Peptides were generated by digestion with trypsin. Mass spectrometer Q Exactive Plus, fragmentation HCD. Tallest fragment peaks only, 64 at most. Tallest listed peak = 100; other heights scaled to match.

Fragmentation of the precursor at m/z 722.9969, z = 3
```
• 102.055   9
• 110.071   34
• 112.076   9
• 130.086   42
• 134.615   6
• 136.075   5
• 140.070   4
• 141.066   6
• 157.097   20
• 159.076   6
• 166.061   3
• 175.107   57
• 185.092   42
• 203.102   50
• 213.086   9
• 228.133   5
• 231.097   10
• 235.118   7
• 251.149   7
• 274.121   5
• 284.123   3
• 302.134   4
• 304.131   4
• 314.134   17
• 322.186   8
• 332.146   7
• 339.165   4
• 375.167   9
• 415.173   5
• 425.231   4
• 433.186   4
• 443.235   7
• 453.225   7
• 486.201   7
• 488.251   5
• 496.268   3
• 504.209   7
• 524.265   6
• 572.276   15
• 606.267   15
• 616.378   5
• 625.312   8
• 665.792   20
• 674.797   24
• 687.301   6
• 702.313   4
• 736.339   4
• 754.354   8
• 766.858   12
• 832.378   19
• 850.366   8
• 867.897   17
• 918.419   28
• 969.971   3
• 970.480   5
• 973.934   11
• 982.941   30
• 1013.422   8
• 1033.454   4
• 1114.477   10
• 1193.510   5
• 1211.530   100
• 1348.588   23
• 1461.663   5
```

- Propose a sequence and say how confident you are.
  TTETAMAIHPTYYDENGPR, secure

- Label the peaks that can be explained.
  imm(E) at 102.055 | imm(H) at 110.071 | imm(Y) at 136.075 | a2 at 175.107 | b2-H2O at 185.092 | b2 at 203.102 | int(TE-H2O) at 213.086 | int(TE) at 231.097 | int(HP) at 235.118 | int(IH) at 251.149 | int(AMA) at 274.121 | int(ETA-H2O) at 284.123 | int(ETA) at 302.134 | int(TAM) at 304.131 | b3-H2O at 314.134 | int(AIH) at 322.186 | b3 at 332.146 | int(TAMA) at 375.167 | y4 at 443.235 | int(MAIH) at 453.225 | y5 at 572.276 | y10^2 at 606.267 | y11-H2O^2 at 665.792 | y11^2 at 674.797 | y6 at 687.301 | y13^2 at 766.858 | y14^2 at 832.378 | y7 at 850.366 | y15^2 at 867.897 | y16^2 at 918.419 | y17-H2O^2 at 973.934 | y17^2 at 982.941 | y8 at 1013.422 | y9 at 1114.477 | y10-H2O at 1193.510 | y10 at 1211.530 | y11 at 1348.588 | y12 at 1461.663

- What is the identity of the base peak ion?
  The m/z 1211.530 peak is y10, meaning the last 10 residues (PTYYDENGPR), charge 1+.

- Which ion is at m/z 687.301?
  What appears at m/z 687.301 is y6, namely the last 6 residues (DENGPR), charge 1+.